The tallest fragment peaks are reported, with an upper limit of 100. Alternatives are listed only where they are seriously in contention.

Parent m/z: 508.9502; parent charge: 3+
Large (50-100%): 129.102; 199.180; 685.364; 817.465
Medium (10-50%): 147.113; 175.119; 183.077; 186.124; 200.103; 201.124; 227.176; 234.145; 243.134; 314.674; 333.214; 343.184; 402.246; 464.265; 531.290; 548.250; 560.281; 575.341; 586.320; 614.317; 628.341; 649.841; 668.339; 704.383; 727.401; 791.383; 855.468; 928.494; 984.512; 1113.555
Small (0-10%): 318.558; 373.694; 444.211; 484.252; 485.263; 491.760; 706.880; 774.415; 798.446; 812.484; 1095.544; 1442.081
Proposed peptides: {"IIGKEEGIGPENLR": "99%"}
Modified residues: none
Chemical formula: C66H113N19O22
Calculated monoisotopic mass: 1523.8308 Da
Precursor mass error: -1.3 ppm
Protein: Acetyl-CoA carboxylase 1 (ACACA, Q13085)
Residues: 1785-1798
Species: Homo sapiens
Precursor neutral mass: 1523.829 Da
Order not shown by the fragments: G3-K4, N12-L13
Peak identities:
y1	175.119
int(GK)	186.124
a2	199.180
b2	227.176
y5(2+)	314.674
y6(2+)	343.184
y3	402.246
int(GKEE)	444.211
y4	531.290
y5	628.341
y12(2+)	649.841
y6-NH3	668.339
y6	685.364
b7	727.401
y7	798.446
y8	855.468
y9	984.512
y10-H2O	1095.544
y10	1113.555

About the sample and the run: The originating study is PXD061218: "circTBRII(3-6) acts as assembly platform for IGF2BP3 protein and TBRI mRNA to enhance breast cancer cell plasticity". Taxonomy: Homo sapiens. Experimental condition: strain: MDA-MB-231; material: cell lysate; extract: RNA pull-down with biotinylated antisense probe, on-bead tryptic digest. Protease used: trypsin. The fragmentation method was HCD, and the measurements were made on Orbitrap Exploris 480.